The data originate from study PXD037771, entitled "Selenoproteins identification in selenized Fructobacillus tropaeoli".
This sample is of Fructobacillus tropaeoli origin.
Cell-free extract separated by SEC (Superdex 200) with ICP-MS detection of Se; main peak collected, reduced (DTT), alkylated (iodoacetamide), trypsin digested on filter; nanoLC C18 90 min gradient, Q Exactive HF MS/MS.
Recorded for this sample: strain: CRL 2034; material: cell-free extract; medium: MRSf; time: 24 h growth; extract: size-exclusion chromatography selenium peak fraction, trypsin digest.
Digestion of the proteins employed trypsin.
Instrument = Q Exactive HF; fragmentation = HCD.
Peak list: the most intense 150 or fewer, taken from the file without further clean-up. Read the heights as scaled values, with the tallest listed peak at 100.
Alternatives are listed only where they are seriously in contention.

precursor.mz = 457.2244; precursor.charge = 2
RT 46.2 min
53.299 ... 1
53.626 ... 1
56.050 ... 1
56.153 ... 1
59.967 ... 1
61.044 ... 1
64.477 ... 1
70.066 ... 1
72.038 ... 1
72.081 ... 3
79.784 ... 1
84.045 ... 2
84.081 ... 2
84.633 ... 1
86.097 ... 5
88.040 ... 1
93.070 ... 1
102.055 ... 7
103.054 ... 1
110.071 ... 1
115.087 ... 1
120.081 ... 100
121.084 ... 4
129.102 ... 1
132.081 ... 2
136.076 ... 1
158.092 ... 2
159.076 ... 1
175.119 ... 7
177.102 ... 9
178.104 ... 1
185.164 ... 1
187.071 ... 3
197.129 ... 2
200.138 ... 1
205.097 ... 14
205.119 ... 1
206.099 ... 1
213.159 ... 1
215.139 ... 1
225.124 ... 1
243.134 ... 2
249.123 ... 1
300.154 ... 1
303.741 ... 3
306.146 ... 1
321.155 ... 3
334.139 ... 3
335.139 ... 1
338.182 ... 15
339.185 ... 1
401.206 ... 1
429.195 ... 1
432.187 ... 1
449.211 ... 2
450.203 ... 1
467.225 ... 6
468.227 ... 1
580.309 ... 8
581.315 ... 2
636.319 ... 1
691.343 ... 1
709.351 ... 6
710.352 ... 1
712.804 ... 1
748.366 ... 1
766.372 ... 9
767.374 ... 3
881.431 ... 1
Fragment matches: 175.119 -> y1 | 338.182 -> y2 | 467.225 -> y3 | 580.309 -> y4 | 709.351 -> y5 | 766.372 -> y6 | 205.097 -> b2 | 334.139 -> b3 | 158.092 -> y1-NH3 | 321.155 -> y2-NH3 | 449.211 -> y3-H2O | 450.203 -> y3-NH3 | 691.343 -> y5-H2O | 748.366 -> y6-H2O | 177.102 -> a2 | 306.146 -> a3 | 159.076 -> internal-GE-CO | 187.071 -> internal-GE | 215.139 -> internal-EL-CO | 225.124 -> internal-EL-H2O | 243.134 -> internal-EL | 300.154 -> internal-GEL | 429.195 -> internal-GELE | 84.045 -> immonium E-H2O | 86.097 -> immonium L/I | 102.055 -> immonium E | 120.081 -> immonium F | 136.076 -> immonium Y | 121.084 -> immonium F 13C | 178.104 -> a2 13C | 206.099 -> b2 13C | 335.139 -> b3 13C | 339.185 -> y2 13C | 468.227 -> y3 13C | 581.315 -> y4 13C | 710.352 -> y5 13C | 767.374 -> y6 13C
Assignment: FGELEYR
Certainty: confident
Chemical formula: C42H60N10O13
Precursor error: +0.1 ppm
Matched intensity: 89%
Bond coverage: 6 of 6
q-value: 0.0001
Measured neutral mass: 912.434 Da
Residues whose order the peaks leave open: none